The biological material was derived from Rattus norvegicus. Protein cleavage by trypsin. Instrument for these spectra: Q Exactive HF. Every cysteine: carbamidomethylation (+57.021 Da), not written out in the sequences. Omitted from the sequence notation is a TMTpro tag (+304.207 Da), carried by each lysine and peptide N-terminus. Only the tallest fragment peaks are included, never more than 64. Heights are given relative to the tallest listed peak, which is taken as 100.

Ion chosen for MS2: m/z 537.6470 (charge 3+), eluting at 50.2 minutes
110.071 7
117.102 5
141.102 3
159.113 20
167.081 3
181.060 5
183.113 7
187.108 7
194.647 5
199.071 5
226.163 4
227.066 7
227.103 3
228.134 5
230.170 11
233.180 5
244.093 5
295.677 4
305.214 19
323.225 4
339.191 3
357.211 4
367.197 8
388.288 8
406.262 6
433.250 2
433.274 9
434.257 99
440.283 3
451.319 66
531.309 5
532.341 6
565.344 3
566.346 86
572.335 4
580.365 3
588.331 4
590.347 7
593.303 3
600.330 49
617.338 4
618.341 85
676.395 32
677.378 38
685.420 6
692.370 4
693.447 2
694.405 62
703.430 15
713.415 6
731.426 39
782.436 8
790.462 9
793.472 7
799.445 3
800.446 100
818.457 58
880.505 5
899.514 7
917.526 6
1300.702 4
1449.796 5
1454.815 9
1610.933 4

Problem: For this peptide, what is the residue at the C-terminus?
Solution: Lysine (K)

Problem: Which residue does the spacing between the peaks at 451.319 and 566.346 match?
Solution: Gap of 115.027 observed, consistent with residue mass 115.027 for aspartate (D).

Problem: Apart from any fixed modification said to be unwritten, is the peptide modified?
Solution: No reportable modification.

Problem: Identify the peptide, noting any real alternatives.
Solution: EPSLSVQDK
Chance of being right: 99%
Next best: none found

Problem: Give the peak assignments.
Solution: 159.113 internal-SV-28 | 187.108 internal-SV | 226.163 y1^2 | 228.134 internal-VQ | 244.093 internal-QD | 305.214 intact tag | 339.191 y3-17^2 | 406.262 a1 | 434.257 b1 | 451.319 y1 | 531.309 b2 | 566.346 y2 | 590.347 a3 | 600.330 b3-18 | 618.341 b3 | 676.395 y3-18 | 677.378 y3-17 | 694.405 y3 | 703.430 a4 | 713.415 b4-18 | 731.426 b4 | 790.462 a5 | 793.472 y4 | 800.446 b5-18 | 818.457 b5 | 880.505 y5 | 899.514 b6-18 | 917.526 b6 | 1610.933 precursor